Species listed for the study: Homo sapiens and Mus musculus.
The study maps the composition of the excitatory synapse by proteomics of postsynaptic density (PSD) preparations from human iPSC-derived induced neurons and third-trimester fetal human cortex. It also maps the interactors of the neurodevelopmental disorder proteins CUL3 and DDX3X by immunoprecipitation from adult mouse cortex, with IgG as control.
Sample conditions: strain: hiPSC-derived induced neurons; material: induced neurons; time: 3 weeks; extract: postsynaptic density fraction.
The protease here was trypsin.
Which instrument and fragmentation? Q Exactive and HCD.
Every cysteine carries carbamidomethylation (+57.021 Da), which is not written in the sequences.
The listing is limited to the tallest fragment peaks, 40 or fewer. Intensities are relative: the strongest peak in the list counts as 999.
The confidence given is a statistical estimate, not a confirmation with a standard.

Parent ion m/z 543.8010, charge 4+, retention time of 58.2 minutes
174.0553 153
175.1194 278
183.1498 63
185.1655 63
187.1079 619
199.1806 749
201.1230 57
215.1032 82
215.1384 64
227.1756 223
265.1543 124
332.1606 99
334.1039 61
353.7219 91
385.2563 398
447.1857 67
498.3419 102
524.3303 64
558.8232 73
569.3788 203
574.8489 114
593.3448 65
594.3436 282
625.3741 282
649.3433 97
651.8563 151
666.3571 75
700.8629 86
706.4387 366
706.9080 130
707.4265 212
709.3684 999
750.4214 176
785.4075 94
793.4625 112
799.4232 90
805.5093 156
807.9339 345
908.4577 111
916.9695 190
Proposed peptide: LIIWDSYTTNKMHAIPLR - 90%
Mods: none; Molecular formula: C100H158N26O26S; Calculated mass: 2171.1561 Da; Mass error: +8.6 ppm; Intensity explained: 36%; Cleavages seen: 7 of 17; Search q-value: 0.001
Interpreted peaks:
174.0553 153 unassigned
175.1194 278 y1
183.1498 63 unassigned
185.1655 63 unassigned
187.1079 619 unassigned
199.1806 749 a2
201.1230 57 unassigned
215.1032 82 unassigned
215.1384 64 unassigned
227.1756 223 b2
265.1543 124 unassigned
332.1606 99 unassigned
334.1039 61 unassigned
353.7219 91 y6 2+
385.2563 398 y3
447.1857 67 unassigned
498.3419 102 y4
524.3303 64 unassigned
558.8232 73 unassigned
569.3788 203 y5
574.8489 114 unassigned
593.3448 65 unassigned
594.3436 282 unassigned
625.3741 282 unassigned
649.3433 97 y16 3+
651.8563 151 unassigned
666.3571 75 unassigned
700.8629 86 unassigned
706.4387 366 y6
706.9080 130 unassigned
707.4265 212 unassigned
709.3684 999 unassigned
750.4214 176 unassigned
785.4075 94 unassigned
793.4625 112 unassigned
799.4232 90 unassigned
805.5093 156 unassigned
807.9339 345 unassigned
908.4577 111 y15-NH3 2+
916.9695 190 y15 2+